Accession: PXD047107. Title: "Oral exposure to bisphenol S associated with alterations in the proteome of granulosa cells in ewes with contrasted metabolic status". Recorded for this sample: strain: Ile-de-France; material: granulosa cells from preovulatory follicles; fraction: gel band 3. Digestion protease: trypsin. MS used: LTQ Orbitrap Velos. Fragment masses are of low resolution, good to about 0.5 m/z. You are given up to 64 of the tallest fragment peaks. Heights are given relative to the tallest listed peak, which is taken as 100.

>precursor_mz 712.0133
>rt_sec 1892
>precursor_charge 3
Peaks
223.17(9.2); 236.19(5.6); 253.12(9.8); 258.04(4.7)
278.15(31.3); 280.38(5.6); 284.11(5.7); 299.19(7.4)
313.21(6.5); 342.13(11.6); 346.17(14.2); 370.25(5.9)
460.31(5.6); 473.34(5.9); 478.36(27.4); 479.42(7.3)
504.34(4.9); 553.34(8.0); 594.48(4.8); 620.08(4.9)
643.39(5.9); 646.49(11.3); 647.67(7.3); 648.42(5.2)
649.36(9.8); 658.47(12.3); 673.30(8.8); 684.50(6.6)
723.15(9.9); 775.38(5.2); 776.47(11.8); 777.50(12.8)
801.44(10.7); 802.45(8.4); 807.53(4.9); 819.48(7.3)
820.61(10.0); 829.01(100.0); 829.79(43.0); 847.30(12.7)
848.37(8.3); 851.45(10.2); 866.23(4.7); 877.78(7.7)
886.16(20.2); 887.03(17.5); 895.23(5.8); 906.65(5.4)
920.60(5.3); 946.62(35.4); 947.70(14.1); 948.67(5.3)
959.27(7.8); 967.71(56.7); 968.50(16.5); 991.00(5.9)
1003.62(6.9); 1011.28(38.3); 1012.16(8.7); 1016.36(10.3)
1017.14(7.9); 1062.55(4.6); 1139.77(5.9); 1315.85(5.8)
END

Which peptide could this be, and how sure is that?
* ISYNPDEPSK[Carbamidomethyl]PSNIESATK | 85%

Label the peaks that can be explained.
b3-H2O at 346.17; b4-H2O at 460.31; b4 at 478.36; b4 iso1 at 479.42; b11^2 at 643.39; y12-H2O^2 at 649.36; y12^2 at 658.47; b6-NH3 at 673.30; y13^2 at 723.15; b7-H2O at 801.44; b7 at 819.48; y15^2 at 829.01; y16^2 at 886.16; y9 at 946.62; y9 iso1 at 947.70; y17^2 at 967.71; b9 at 1003.62; y18^2 at 1011.28; y12 at 1315.85

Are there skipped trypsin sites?
Zero missed sites.